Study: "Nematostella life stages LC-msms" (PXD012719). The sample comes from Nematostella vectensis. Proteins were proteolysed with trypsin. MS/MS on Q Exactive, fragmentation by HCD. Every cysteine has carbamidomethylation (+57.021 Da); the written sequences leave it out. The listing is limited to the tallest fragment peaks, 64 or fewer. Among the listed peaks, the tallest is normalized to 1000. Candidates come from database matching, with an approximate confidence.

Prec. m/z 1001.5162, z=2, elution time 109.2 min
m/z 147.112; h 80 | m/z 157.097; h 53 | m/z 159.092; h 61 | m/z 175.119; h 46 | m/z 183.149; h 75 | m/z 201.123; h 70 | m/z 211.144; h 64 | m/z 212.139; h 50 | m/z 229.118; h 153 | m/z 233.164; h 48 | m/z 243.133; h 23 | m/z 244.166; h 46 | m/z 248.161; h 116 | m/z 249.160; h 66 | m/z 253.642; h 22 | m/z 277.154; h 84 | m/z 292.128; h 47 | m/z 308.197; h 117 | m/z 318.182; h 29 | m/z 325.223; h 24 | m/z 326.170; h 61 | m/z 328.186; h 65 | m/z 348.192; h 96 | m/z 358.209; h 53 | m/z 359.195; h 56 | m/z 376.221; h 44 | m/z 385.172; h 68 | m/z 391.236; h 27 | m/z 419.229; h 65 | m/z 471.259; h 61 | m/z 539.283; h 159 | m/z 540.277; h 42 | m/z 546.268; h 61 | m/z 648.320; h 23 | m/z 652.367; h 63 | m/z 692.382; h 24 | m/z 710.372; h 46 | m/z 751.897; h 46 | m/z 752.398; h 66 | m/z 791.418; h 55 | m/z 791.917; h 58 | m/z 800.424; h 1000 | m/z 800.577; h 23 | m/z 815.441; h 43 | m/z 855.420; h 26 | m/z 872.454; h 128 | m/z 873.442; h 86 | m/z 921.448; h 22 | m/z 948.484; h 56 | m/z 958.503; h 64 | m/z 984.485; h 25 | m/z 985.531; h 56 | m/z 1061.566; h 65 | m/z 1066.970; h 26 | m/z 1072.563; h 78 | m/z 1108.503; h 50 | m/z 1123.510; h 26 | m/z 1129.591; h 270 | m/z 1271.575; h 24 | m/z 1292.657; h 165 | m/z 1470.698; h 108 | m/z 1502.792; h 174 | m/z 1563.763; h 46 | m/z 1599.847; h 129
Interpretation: LYAAIGYSENEVITSFPK 0.90
Monoisotopic mass: 2001.0095 Da; Error: +4.2 ppm; Intensity explained: 12%; Bond coverage: 8 of 17; Source protein: Tudor domain-containing protein (NEMVEDRAFT_v1g246510, A7SP53); Taxon: Nematostella vectensis; Order not fixed by the main ion series: L1-Y2, G6-Y7, S8-S15
Ion assignments: 147.112 -> y1 | 244.166 -> y2 | 249.160 -> a2 | 277.154 -> b2 | 348.192 -> b3 | 391.236 -> y3 | 419.229 -> b4 | 752.398 -> b7 | 1470.698 -> y13